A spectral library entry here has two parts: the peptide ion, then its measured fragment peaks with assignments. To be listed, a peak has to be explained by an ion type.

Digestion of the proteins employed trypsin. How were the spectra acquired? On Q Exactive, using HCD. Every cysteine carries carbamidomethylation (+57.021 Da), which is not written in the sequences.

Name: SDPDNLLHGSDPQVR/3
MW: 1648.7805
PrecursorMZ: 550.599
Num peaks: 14
175.07 262 a2
175.12 238 y1
203.07 238 b2
440.21 169 int(PDNL)
448.22 181 y8²⁺
475.22 188 b9²⁺
483.25 999 y13³⁺
499.30 799 y4
618.32 138 y11²⁺
675.84 261 y12²⁺
724.36 599 y13²⁺
758.37 310 y7
895.43 279 y8
949.43 155 b9
Conf.: 99%

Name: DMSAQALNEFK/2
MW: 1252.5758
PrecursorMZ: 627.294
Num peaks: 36
88.04 51 a1
101.07 82 Q immonium
104.05 54 M immonium
129.10 36 y1-H2O
130.09 35 y1-NH3
131.08 94 int(SA-CO)
147.11 85 y1
159.08 131 int(SA)
200.10 55 int(AQ)
219.08 999 a2
229.06 33 b2-H2O
244.09 47 int(NE)
247.07 482 b2
287.13 67 int(SAQ)
294.18 189 y2
316.09 319 b3-H2O
334.11 178 b3
358.17 64 int(SAQA)
387.13 165 b4-H2O
405.21 60 y3-H2O
416.22 107 y7-H2O²⁺
423.22 74 y3
425.23 33 y7²⁺
428.21 33 int(ALNE)
495.25 40 y9-H2O²⁺
520.24 46 y4-NH3
537.26 246 y4
604.23 47 b6
650.35 241 y5
721.38 550 y6
831.43 64 y7-H2O
832.42 234 y7-NH3
849.44 341 y7
920.48 312 y8
990.48 66 y9-NH3
1007.51 596 y9
Conf.: 99%

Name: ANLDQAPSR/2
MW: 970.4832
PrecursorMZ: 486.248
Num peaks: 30
86.10 158 L/I immonium
88.04 19 D immonium
101.07 57 Q immonium
158.09 81 a2
169.06 234 b2-NH3
175.12 58 y1
186.09 999 b2
200.14 98 int(NL-CO)
228.13 63 int(NL)
229.12 52 int(LD)
262.15 19 y2
270.65 20 y5-H2O²⁺
271.17 20 a3
279.65 18 y5²⁺
282.14 62 b3-NH3
299.17 89 b3
342.17 58 y3-NH3
357.17 20 int(LDQ)
359.20 526 y3
393.71 27 y7²⁺
397.17 85 b4-NH3
414.19 30 b4
430.24 498 y4
477.24 22 prec-H2O²⁺
477.73 24 prec-NH3²⁺
541.27 125 y5-NH3
558.30 555 y5
656.29 28 y6-NH3
673.32 786 y6
786.41 468 y7
Conf.: 99%

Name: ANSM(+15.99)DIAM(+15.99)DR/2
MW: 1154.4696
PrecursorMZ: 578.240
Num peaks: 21
86.10 296 L/I immonium
158.09 170 a2
169.06 278 b2-NH3
175.12 452 y1
186.09 525 b2
235.07 171 int(SM(+15.99))
255.11 145 b3-H2O
273.12 197 b3
350.10 209 int(SM(+15.99)D)
437.18 277 y3
444.22 370 y4-CH4SO
453.70 185 y8-CH4SO²⁺
485.70 395 y8²⁺
508.22 999 y4
533.72 189 y9-H2O²⁺
621.30 398 y5
672.33 239 y6-CH4SO
736.33 835 y6
883.36 241 y7
906.39 342 y8-CH4SO
970.39 369 y8
Conf.: 99%

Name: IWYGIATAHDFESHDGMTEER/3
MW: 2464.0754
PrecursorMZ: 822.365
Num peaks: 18
175.12 211 y1
242.15 79 int(GIA)
272.17 309 a2
300.17 457 b2
304.16 106 y2
520.25 101 b4
722.64 116 y19³⁺
784.67 81 y20³⁺
830.83 100 y14²⁺
837.33 109 y7
881.35 183 y15²⁺
916.88 448 y16²⁺
973.41 102 y17²⁺
974.39 66 y8
1001.93 544 y18²⁺
1074.45 102 y19-H2O²⁺
1083.46 999 y19²⁺
1589.61 64 y13
Conf.: 99%